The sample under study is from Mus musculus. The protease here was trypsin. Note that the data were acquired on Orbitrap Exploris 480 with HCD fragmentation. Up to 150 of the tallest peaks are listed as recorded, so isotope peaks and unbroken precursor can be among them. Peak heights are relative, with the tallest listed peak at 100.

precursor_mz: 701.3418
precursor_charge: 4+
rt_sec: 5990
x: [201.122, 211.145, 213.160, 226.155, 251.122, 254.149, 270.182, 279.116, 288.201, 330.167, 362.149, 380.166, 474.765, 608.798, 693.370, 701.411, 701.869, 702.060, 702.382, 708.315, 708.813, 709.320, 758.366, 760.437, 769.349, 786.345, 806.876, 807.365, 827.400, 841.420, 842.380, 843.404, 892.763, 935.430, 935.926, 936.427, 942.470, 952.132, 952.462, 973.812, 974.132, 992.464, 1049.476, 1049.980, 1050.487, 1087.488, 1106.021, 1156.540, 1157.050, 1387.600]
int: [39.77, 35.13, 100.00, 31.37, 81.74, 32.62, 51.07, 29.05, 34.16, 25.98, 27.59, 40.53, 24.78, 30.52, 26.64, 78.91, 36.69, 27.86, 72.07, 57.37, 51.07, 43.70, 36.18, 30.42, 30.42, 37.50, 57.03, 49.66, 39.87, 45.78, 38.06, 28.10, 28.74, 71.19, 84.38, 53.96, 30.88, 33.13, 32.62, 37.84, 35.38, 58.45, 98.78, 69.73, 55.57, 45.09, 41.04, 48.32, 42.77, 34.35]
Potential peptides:
1. IVMFTIDIGEAPKGQDMETEAHQNK (fairly high, 90%)
Modified residues: none; Calculated mass: 2801.3364 Da; Mass error: +0.6 ppm; Matched intensity: 42%; From protein: Transmembrane emp24 domain-containing protein 2 (Tmed2, Q9R0Q3); Residues: 105-129; Taxon: Mus musculus
Peak identities: 827.400 y7, 1087.488 y9, 1387.600 y12, 806.876 y14 2+, 842.380 y15 2+, 935.430 y17 2+, 1049.476 y19 2+, 1106.021 y20 2+, 1156.540 y21 2+, 213.160 b2, 330.167 TID internal, 380.166 MFT internal, 935.926 y17 2+ M+1, 936.427 y17 2+ M+2, 1049.980 y19 2+ M+1, 1050.487 y19 2+ M+2, 1157.050 y21 2+ M+1